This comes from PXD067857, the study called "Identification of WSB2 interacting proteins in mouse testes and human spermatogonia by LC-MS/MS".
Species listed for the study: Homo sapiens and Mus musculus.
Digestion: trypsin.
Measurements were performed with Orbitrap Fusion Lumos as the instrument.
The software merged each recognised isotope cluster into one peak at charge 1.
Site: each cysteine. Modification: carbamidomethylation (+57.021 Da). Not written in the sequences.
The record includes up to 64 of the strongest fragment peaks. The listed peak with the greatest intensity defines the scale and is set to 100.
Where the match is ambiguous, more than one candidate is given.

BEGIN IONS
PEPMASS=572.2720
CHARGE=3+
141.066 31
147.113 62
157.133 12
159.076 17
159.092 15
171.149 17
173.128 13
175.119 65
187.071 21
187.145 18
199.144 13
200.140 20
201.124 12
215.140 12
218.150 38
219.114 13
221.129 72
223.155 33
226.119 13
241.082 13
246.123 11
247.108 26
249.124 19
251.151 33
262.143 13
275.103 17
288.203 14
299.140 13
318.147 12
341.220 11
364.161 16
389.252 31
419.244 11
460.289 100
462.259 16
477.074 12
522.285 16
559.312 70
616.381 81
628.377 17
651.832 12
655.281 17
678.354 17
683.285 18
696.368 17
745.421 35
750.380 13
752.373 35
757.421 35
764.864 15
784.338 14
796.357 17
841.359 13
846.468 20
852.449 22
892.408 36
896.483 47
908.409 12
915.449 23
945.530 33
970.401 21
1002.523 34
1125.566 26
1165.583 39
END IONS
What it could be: {"ADPEHYGAEEGVATLR": "confident"}
Monoisotopic mass: 1713.7958 Da
Explained intensity: 33%
Bonds covered: 11 of 15
Source protein: Acrosomal protein KIAA1210 (Kiaa1210, E9Q0C6)
Position in protein: 1096-1111
Taxon: Mus musculus
Observed mass: 1713.794 Da
Order not shown by the fragments: A1-D2, P3-E4, G7-A8, G11-V12
Assigned peaks: 175.119 (y(1)), 288.203 (y(2)), 389.252 (y(3)), 460.289 (y(4)), 616.381 (y(6)), 745.421 (y(7)), 1002.523 (y(10)), 1165.583 (y(11)), 651.832 (y(12)^2), 764.864 (y(14)^2), 187.071 (b(2)), 841.359 (b(8)), 970.401 (b(9)), 159.076 (a(2)), 364.161 (int. PEH), 655.281 (int. PEHYGA)